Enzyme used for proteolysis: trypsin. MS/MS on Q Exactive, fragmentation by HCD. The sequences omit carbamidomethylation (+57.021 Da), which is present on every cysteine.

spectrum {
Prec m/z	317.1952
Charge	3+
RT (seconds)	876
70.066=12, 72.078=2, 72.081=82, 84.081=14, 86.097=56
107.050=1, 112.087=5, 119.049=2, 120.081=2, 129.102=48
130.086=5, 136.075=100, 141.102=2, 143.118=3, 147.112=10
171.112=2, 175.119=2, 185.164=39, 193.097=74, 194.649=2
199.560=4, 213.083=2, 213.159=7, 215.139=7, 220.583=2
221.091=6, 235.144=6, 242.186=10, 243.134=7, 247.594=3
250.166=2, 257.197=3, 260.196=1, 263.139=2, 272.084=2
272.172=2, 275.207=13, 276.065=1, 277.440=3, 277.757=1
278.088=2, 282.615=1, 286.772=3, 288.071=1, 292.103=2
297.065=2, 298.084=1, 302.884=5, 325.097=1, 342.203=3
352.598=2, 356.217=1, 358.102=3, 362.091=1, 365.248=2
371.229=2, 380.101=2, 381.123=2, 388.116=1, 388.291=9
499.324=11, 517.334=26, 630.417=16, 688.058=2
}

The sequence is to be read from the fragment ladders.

Precursor at m/z 317.1952 and 3+, hence neutral mass 948.564 Da.

The y-ion series, read from the C-terminus, with a start of 19.018 (water plus a proton):
y1 147.112: +128.094 = K
y2 275.207: +128.095 = K
y3 388.291: +113.084 = L/I
y4 517.334: +129.043 = E
y5 630.417: +113.083 = L/I
Intact peptide (MH+) less the final y ion: 319.15 = a gap that fits R + Y (order open)

Combined: <gap 319.15>LELKK. These steps give only the mass of each gap. I and L are not distinguished.

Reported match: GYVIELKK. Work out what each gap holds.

GYV accounts for the 319.15 gap (calc. 319.153).
Peptide mass: 948.564 Da (calculated).

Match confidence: almost certain, 99%
Ions assigned: 72.081 is imm V | 84.081 is imm K-NH3 | 86.097 is imm L/I | 129.102 is y1-H2O | 130.086 is y1-NH3 | 136.075 is imm Y | 147.112 is y1 | 185.164 is internal VI-CO | 193.097 is a2 | 194.649 is y3(2+) | 213.159 is internal VI | 215.139 is internal IE-CO | 221.091 is b2 | 235.144 is internal YV-CO | 242.186 is internal LK | 243.134 is internal IE | 250.166 is y4-H2O(2+) | 257.197 is y2-H2O | 263.139 is internal YV | 275.207 is y2 | 342.203 is internal VIE | 356.217 is internal IEL | 365.248 is y6(2+) | 371.229 is internal ELK | 388.291 is y3 | 499.324 is y4-H2O | 517.334 is y4 | 630.417 is y5